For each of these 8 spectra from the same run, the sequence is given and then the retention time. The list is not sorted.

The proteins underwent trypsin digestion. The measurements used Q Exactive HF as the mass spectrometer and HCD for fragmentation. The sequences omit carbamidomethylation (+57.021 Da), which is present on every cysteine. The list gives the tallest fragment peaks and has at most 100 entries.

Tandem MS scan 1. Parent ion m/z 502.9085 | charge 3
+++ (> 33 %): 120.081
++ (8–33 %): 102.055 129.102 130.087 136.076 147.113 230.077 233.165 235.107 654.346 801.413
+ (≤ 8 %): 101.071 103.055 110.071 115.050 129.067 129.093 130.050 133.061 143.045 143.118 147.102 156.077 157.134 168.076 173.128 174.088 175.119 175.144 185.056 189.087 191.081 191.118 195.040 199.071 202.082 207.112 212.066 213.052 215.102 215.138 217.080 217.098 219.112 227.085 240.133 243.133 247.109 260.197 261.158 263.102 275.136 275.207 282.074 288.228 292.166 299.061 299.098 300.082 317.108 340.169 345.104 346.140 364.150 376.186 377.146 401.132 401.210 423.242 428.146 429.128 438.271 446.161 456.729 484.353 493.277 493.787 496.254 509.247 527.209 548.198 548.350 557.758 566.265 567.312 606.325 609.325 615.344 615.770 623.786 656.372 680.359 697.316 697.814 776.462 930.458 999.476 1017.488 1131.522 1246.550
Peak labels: 102.055 E immonium | 120.081 F immonium | 129.102 y1-H2O+ | 130.087 y1-NH3+ | 136.076 Y immonium | 147.113 y1+ | 174.088 int(NS-CO) | 189.087 int(SE-CO) | 199.071 int(SE-H2O) | 202.082 int(NS) | 207.112 int(FS-CO) | 217.080 int(SE) | 217.098 int(FS-H2O) | 230.077 int(DN) | 233.165 a2+ | 235.107 int(FS) | 261.158 b2+ | 263.102 int(FD) | 275.207 y2+ | 292.166 int(YK) | 299.098 int(DNS-H2O) | 317.108 int(DNS) | 346.140 int(SEF-H2O) | 364.150 int(SEF) | 376.186 b3+ | 377.146 int(FDN) | 401.210 y6++ | 438.271 y3+ | 456.729 y7-H2O++ | 509.247 y8++ | 527.209 int(FSEY) | 557.758 y9-NH3++ | 566.265 y9++ | 567.312 y4+ | 623.786 y10++ | 654.346 y5+ | 697.316 y11++ | 697.814 y11++ 13C | 801.413 y6+ | 930.458 y7+ | 999.476 y8-H2O+ | 1017.488 y8+ | 1131.522 y9+ | 1246.550 y10+
Interpretation: LFDNSEFSEYKK (prob. 0.99)
Eluted at 29.8 min

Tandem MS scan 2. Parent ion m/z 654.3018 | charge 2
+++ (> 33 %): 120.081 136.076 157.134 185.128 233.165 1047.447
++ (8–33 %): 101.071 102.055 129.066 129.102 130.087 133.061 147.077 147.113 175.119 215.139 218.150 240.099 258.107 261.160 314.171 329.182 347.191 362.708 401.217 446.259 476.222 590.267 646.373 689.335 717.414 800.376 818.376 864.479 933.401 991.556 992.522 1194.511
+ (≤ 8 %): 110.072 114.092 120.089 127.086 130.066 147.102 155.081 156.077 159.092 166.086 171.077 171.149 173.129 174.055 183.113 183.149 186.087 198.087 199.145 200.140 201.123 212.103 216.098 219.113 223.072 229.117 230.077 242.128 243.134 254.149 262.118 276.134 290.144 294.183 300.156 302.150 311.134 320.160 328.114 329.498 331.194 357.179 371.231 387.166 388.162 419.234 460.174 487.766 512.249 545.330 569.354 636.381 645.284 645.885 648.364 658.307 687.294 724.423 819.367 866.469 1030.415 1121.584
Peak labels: 102.055 E immonium | 120.081 F immonium | 159.092 W immonium | 175.119 y1+ | 233.165 a2+ | 261.160 b2+ | 290.144 y2+ | 476.222 y3+ | 590.267 y4+ | 689.335 y5+ | 800.376 y6-H2O+ | 818.376 y6+ | 933.401 y7+ | 1030.415 y8-NH3+ | 1047.447 y8+ | 1194.511 y9+
Interpretation: LFNDEVNWDR (prob. 0.99)
Eluted at 37.9 min

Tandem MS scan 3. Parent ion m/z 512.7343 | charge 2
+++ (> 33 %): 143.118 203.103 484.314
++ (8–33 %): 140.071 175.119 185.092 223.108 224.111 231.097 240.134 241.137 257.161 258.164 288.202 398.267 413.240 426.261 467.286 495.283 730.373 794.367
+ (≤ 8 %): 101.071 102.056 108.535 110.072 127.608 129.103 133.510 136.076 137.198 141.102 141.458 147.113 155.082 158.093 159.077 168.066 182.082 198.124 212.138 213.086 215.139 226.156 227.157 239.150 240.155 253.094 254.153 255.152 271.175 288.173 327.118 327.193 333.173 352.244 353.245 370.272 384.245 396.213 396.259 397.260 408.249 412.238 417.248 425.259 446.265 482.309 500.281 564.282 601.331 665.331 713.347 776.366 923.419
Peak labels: 102.056 E immonium | 158.093 y1-NH3+ | 175.119 y1+ | 203.103 a2+ | 213.086 b2-H2O+ | 231.097 b2+ | 271.175 y2-NH3+ | 288.202 y2+ | 333.173 y5++ | 417.248 y3+ | 500.281 y4-CH4SO+ | 564.282 y4+ | 601.331 y5-CH4SO+ | 665.331 y5+ | 730.373 y6-CH4SO+ | 776.366 y6-H2O+ | 794.367 y6+ | 923.419 y7+
Interpretation: TEETM[Oxidation]EIR (prob. 0.99)
Eluted at 10.5 min

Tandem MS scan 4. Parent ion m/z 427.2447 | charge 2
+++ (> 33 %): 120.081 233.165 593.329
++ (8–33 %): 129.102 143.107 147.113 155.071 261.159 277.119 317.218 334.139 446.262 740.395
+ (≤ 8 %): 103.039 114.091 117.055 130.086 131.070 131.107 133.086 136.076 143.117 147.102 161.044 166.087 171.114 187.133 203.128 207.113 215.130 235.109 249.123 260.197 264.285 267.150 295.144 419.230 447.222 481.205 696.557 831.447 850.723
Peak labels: 120.081 F immonium | 129.102 y1-H2O+ | 130.086 y1-NH3+ | 143.117 int(GL-CO) | 147.113 y1+ | 171.114 int(GL) | 233.165 a2+ | 249.123 int(FE-CO) | 260.197 y2+ | 261.159 b2+ | 267.150 int(FF-CO) | 277.119 int(FE) | 295.144 int(FF) | 317.218 y3+ | 334.139 int(FEG) | 446.262 y4+ | 447.222 int(FEGL) | 481.205 int(FFEG) | 593.329 y5+ | 740.395 y6+
Interpretation: LFFEGLK (prob. 0.99)
Eluted at 42.5 min

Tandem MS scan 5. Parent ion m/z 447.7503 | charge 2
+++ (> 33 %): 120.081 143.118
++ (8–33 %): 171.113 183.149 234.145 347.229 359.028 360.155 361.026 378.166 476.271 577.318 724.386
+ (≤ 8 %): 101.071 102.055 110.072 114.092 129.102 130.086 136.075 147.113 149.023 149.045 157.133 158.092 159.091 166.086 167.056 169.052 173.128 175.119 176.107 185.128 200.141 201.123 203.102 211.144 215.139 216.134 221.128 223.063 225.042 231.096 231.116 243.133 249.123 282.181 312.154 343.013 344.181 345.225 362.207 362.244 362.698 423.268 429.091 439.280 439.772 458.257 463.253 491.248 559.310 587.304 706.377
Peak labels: 102.055 E immonium | 120.081 F immonium | 129.102 y1-H2O+ | 130.086 y1-NH3+ | 143.118 a2+ | 147.113 y1+ | 171.113 b2+ | 173.128 int(LS-CO) | 201.123 int(LS) | 203.102 int(TE-CO) | 215.139 int(EL-CO) | 216.134 y2-H2O+ | 221.128 int(FT-CO) | 231.096 int(TE) | 234.145 y2+ | 243.133 int(EL) | 249.123 int(FT) | 344.181 int(TEL) | 347.229 y3+ | 360.155 int(FTE-H2O) | 362.207 int(IFT) | 362.698 y6++ | 378.166 int(FTE) | 458.257 y4-H2O+ | 476.271 y4+ | 491.248 int(IFTE) | 559.310 y5-H2O+ | 577.318 y5+ | 706.377 y6-H2O+ | 724.386 y6+
Interpretation: GIFTELSK (prob. 0.99)
Eluted at 35.2 min

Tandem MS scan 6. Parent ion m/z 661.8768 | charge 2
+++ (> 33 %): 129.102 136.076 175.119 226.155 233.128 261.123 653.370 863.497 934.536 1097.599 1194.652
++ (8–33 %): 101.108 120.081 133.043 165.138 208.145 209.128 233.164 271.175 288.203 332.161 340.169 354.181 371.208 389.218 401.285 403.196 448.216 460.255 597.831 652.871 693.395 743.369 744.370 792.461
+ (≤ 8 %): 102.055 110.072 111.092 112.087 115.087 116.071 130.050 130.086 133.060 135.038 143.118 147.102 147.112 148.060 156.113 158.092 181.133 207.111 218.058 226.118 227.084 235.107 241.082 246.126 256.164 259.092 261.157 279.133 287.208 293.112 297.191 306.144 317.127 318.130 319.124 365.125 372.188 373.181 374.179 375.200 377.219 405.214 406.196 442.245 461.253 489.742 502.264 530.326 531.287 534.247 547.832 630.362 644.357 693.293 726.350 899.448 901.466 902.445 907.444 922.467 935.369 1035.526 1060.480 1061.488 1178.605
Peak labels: 101.108 a1+ | 102.055 E immonium | 112.087 R-NH3 immonium | 136.076 Y immonium | 158.092 y1-NH3+ | 175.119 y1+ | 207.111 int(YA-CO) | 208.145 b2-H2O+ | 209.128 b2-NH3+ | 226.155 b2+ | 233.128 int(PY-CO) | 235.107 int(YA) | 261.123 int(PY) | 271.175 y2-NH3+ | 288.203 y2+ | 293.112 int(YE) | 306.144 int(YAA) | 332.161 int(PYA) | 371.208 b3-H2O+ | 372.188 b3-NH3+ | 389.218 b3+ | 401.285 y3+ | 403.196 int(PYAA) | 405.214 int(YAAV) | 406.196 int(YEI) | 442.245 b4-H2O+ | 460.255 b4+ | 502.264 int(PYAAV) | 530.326 y4+ | 531.287 b5+ | 597.831 y10++ | 630.362 b6+ | 652.871 prec-H2O++ | 653.370 prec-NH3++ | 693.395 y5+ | 792.461 y6+ | 863.497 y7+ | 922.467 b8+ | 934.536 y8+ | 1097.599 y9+ | 1194.652 y10+
Interpretation: KPYAAVYEIIR (prob. 0.99)
Eluted at 34.6 min

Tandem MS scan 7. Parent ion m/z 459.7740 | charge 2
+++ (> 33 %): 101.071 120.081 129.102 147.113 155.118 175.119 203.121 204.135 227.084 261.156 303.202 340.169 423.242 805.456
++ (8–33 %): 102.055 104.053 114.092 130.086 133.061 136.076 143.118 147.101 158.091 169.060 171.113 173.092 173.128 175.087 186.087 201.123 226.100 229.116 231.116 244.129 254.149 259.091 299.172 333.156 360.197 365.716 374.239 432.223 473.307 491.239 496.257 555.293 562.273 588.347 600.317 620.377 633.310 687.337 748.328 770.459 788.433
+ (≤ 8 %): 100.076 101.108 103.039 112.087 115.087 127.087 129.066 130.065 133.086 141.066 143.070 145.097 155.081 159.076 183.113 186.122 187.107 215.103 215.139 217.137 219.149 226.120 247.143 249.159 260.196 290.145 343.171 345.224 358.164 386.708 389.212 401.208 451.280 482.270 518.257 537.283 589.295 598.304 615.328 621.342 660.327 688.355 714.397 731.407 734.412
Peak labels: 101.071 Q immonium | 101.108 K immonium | 120.081 F immonium | 129.102 y1-H2O+ | 130.086 y1-NH3+ | 143.118 a2+ | 147.113 y1+ | 171.113 b2+ | 244.129 y2-NH3+ | 261.156 y2+ | 299.172 b3+ | 374.239 y3+ | 473.307 y4+ | 620.377 y5+ | 731.407 y6-NH3+ | 788.433 y7-NH3+ | 805.456 y7+
Interpretation: IGQFVLNK (prob. 0.99)
Eluted at 28.9 min

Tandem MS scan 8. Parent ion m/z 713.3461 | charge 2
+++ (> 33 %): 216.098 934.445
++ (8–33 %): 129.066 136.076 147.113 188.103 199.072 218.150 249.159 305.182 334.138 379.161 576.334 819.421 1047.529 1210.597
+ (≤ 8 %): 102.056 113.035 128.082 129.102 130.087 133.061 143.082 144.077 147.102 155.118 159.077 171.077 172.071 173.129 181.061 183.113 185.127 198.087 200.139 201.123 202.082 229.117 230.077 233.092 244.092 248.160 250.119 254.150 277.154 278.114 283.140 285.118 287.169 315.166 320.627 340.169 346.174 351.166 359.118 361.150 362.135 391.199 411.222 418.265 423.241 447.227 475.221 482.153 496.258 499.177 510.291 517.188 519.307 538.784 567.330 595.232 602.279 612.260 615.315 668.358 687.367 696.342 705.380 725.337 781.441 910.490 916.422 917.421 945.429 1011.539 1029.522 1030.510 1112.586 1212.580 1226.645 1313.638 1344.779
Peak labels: 102.056 E immonium | 129.102 y1-H2O+ | 130.087 y1-NH3+ | 136.076 Y immonium | 147.113 y1+ | 159.077 int(GT) | 188.103 a2+ | 198.087 b2-H2O+ | 199.072 b2-NH3+ | 200.139 y2-H2O+ | 201.123 y2-NH3+ | 202.082 int(DN-CO) | 216.098 b2+ | 218.150 y2+ | 229.117 int(ID) | 230.077 int(DN) | 244.092 int(NE) | 249.159 int(YI-CO) | 250.119 int(NY-CO) | 277.154 int(YI) | 278.114 int(NY) | 287.169 y3-H2O+ | 305.182 y3+ | 351.166 a3+ | 359.118 int(DNE) | 361.150 b3-H2O+ | 362.135 b3-NH3+ | 379.161 b3+ | 391.199 int(NYI) | 418.265 y4+ | 475.221 b4-NH3+ | 576.334 y6+ | 687.367 y7-H2O+ | 705.380 y7+ | 819.421 y8+ | 917.421 y9-NH3+ | 934.445 y9+ | 1029.522 y10-H2O+ | 1030.510 y10-NH3+ | 1047.529 y10+ | 1210.597 y11+
Interpretation: TNYIDNEGTISAK (prob. 0.99)
Eluted at 25.3 min